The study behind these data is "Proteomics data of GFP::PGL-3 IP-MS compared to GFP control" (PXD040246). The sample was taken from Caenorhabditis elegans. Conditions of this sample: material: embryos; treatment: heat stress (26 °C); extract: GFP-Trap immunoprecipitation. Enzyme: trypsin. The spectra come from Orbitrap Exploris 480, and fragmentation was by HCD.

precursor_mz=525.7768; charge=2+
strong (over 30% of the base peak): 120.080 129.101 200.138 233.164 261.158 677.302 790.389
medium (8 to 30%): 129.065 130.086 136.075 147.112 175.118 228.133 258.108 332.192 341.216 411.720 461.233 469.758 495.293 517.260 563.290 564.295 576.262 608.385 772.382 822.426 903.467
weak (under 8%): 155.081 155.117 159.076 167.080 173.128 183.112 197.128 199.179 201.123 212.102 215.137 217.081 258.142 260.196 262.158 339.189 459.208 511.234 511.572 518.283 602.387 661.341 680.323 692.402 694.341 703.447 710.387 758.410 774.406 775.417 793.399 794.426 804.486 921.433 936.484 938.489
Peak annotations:
ion	m/z
imm. F	120.080
y7	790.389
a2	233.164
y6	677.302
b2	261.158
y1-H2O	129.101
y8	903.467
y1	147.112
y5	576.262
y4	461.233
y7-H2O	772.382
y1-NH3	130.086
y3	332.192
precursor-NH3²⁺	517.260
int. LT	215.137
int. TD	217.081
int. LT-H2O	197.128
y2-NH3	258.142
int. LTDE	459.208
Leading candidate: FLLTDEGQK (very high, 99%)
Mods: none
Chemical formula: C47H75N11O16
Monoisotopic mass: 1049.5393 Da
Matched intensity: 55%
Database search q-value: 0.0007
Residues the ladder does not order: G7-Q8